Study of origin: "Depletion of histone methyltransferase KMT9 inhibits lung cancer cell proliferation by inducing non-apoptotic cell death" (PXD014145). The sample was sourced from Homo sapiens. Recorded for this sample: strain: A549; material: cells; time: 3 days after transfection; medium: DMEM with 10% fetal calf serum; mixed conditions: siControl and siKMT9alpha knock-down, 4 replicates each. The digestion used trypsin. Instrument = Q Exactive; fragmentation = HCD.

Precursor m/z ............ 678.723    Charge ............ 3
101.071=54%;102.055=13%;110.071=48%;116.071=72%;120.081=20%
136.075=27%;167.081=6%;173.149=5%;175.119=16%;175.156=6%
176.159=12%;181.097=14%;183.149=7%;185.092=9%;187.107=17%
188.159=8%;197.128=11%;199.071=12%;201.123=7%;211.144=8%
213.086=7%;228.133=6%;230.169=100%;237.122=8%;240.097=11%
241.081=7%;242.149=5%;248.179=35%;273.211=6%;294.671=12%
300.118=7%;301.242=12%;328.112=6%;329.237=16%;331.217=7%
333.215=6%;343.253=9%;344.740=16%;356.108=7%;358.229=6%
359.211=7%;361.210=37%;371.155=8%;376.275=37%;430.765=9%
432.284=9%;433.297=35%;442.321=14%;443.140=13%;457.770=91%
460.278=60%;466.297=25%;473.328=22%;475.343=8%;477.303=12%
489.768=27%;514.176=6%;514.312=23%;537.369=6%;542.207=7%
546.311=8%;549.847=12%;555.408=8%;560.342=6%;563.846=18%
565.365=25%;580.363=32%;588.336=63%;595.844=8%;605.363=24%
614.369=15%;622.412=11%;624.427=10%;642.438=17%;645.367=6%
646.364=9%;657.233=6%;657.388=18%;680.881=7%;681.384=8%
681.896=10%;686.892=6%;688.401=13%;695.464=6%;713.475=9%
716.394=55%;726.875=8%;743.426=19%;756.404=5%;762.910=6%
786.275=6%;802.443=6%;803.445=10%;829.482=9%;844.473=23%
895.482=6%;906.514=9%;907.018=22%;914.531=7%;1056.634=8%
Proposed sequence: (+229.16)-EK(+229.16)M(+15.99)DLVTYFGK(+229.16), 99%
Modifications: a TMT 6/10/11-plex tag on the N-terminus, a TMT 6/10/11-plex tag on K2, oxidation on M3 and a TMT 6/10/11-plex tag on K11
Chemical formula: C85[13C]12H155N16[15N]3O25S
Calculated monoisotopic mass: 2033.1476 Da
Source protein: 2',3'-cyclic-nucleotide 3'-phosphodiesterase (CNP, P09543)
Organism: Homo sapiens
Precursor neutral mass: 2033.147 Da
Order not shown by the fragments: K2-D4
Assignments: 230.169 (tag ion) | 376.275 (y1) | 433.297 (y2) | 580.363 (y3) | 489.768 (b4^2) | 136.075 (Y immonium) | 844.473 (y5) | 120.081 (F immonium) | 743.426 (y4) | 657.388 (precursor-CH4SO^3) | 102.055 (E immonium) | 646.364 (b7^2) | 1056.634 (y7) | 546.311 (b5^2) | 595.844 (b6^2) | 914.531 (b4-CH4SO) | 359.211 (b1) | 331.217 (a1)